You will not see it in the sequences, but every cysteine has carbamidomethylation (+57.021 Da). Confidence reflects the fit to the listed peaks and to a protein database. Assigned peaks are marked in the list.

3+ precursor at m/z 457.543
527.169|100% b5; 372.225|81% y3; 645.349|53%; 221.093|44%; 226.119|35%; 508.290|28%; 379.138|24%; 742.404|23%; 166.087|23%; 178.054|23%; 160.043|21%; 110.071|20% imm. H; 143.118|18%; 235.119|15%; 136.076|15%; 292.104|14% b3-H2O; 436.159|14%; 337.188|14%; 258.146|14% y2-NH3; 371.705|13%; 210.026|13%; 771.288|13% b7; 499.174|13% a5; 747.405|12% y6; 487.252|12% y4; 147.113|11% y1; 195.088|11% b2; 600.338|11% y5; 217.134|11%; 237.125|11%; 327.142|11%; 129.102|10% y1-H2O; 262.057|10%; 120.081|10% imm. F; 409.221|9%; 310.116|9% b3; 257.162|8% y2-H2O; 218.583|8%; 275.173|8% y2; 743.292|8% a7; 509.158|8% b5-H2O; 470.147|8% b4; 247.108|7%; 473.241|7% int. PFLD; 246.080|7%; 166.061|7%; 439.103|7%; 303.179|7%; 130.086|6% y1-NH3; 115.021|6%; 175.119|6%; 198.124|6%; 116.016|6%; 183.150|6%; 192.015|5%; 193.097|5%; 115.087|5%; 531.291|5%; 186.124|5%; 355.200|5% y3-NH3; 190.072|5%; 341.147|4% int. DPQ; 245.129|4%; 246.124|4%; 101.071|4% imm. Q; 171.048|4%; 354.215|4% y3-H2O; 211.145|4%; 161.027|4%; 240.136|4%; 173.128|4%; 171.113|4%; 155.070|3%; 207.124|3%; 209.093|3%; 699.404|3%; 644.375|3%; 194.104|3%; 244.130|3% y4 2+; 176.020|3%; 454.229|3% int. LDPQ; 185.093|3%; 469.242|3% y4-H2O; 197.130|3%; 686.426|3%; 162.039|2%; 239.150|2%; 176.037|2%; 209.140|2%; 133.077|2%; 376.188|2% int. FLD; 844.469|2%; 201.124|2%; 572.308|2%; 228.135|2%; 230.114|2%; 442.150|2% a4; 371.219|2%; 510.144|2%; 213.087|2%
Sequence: HGDCGPFLDPQK
Match probability: 99%
Modified residues: only the fixed ones
Chemical formula: C59H87N17O19S
Theoretical neutral mass: 1369.6085 Da
Bond coverage: 10 of 11
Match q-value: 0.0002
Protein's organism: Mus musculus

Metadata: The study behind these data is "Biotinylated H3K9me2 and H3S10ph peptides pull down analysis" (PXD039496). The biological source of the sample is Mus musculus. Sample details: strain: EGFP-SSC cell line; material: spermatogonial stem cell lysate; treatment: H3K9me2 peptide bait; time: 48 h differentiation co-culture; extract: biotin-streptavidin peptide pull-down, on-bead digest. Protein digestion was performed with trypsin. The instrument used was Orbitrap Fusion Lumos. Processing: isotope clusters collapsed and converted to charge 1; other peaks left as measured.